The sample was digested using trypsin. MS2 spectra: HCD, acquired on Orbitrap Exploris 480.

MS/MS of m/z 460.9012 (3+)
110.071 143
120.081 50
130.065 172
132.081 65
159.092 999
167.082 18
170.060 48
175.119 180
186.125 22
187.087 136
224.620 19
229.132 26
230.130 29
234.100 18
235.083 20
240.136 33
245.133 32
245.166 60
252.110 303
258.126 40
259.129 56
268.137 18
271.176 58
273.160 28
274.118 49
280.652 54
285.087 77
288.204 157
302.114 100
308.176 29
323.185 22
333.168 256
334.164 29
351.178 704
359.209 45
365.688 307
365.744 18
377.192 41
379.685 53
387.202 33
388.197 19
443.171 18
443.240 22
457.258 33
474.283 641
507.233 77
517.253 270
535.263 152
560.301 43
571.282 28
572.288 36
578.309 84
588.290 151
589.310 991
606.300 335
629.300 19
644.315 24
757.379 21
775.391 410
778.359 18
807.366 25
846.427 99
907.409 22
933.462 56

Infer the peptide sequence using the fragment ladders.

The precursor ion at m/z 460.9012 carries charge 3+, so its neutral mass is 1379.682 Da.

In the y series, reading runs from the C-terminus and begins at water plus a proton (19.018):
y1 175.119: +156.101 = R
y2 288.204: +113.085 = L/I
y3 474.283: +186.079 = W
y4 589.310: +115.027 = D
y5 775.391: +186.081 = W
y6 846.427: +71.036 = A
y7 933.462: +87.035 = S
Whole peptide (MH+) minus the last y ion: 447.23 = a gap of unknown composition

b ions, from the N-terminus, starting at a proton (1.007):
b2 252.110: +251.103 = a gap consistent with H + N
b3 351.178: +99.068 = V
b5 535.263: +184.085 = a gap consistent with P + S
b6 606.300: +71.037 = A
b8 907.409: +301.109 = a gap consistent with D + W
Step from the last b ion to MH+ less water: 455.27 = a gap of unknown composition

Joining the ladders at b 351.178 and y 933.462: 97.06 = P

These singly charged ions give only part of the sequence: [251.103 Da]VPSAWDWLR. L stands for leucine or isoleucine, which have the same mass.

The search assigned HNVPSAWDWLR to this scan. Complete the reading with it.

251.103 Da is HN, whose residues add up to 251.102.
The peptide's calculated mass is 1379.673 Da.

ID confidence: firm
Fragment assignments: Imm-H 110.071 | Imm-W 159.092 | y(1) 175.119 | b(4)²⁺ 224.620 | y(3)-NH3²⁺ 229.132 | internal-AW-CO 230.130 | b(2)-H2O 234.100 | b(2)-NH3 235.083 | b(2) 252.110 | internal-AW 258.126 | b(5)-H2O²⁺ 259.129 | b(5)²⁺ 268.137 | y(2)-NH3 271.176 | internal-WD-CO 274.118 | y(2) 288.204 | internal-WD 302.114 | a(3) 323.185 | b(3)-H2O 333.168 | b(3) 351.178 | y(5)-NH3²⁺ 379.685 | y(5)²⁺ 388.197 | y(3)-NH3 457.258 | y(3) 474.283 | b(5)-H2O 517.253 | b(5) 535.263 | y(4)-NH3 572.288 | a(6) 578.309 | b(6)-H2O 588.290 | y(4) 589.310 | b(6) 606.300 | y(5)-H2O 757.379 | y(5) 775.391 | y(6) 846.427 | b(8) 907.409 | y(7) 933.462